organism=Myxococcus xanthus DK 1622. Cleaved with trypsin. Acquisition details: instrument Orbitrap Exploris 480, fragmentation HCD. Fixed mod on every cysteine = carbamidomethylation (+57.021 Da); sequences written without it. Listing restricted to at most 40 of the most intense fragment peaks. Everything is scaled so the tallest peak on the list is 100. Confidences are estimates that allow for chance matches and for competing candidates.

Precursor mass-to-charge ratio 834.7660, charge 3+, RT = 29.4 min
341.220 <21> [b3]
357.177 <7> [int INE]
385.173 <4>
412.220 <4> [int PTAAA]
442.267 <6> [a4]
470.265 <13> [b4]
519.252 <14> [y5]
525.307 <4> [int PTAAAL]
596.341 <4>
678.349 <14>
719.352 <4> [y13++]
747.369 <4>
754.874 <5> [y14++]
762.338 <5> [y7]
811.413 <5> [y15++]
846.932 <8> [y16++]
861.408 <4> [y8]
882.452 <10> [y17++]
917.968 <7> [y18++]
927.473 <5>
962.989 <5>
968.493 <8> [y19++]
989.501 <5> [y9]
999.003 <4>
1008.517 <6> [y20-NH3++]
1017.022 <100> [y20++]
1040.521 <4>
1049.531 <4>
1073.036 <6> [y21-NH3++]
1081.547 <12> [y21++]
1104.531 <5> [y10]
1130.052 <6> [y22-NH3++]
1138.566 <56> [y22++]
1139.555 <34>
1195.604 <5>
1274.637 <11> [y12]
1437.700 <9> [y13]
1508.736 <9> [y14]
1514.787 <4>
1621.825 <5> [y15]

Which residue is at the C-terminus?
R, that is, arginine.

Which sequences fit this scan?
IINEPTAAALAYGLDKVQDGGTER [confident]

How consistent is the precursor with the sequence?
Theory gives m/z 834.7660; the error is then 0.0 ppm.

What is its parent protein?
Chaperone protein DnaK (dnaK, P95334), residues 168 to 191.

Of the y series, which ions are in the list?
y5, y7, y8, y9, y10, y12, y13, y14, y15, y16, y17, y18, y19, y20, y21 and y22.

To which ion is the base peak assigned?
m/z 1017.022 represents y20++, namely the last 20 residues (PTAAALAYGLDKVQDGGTER), charge 2+.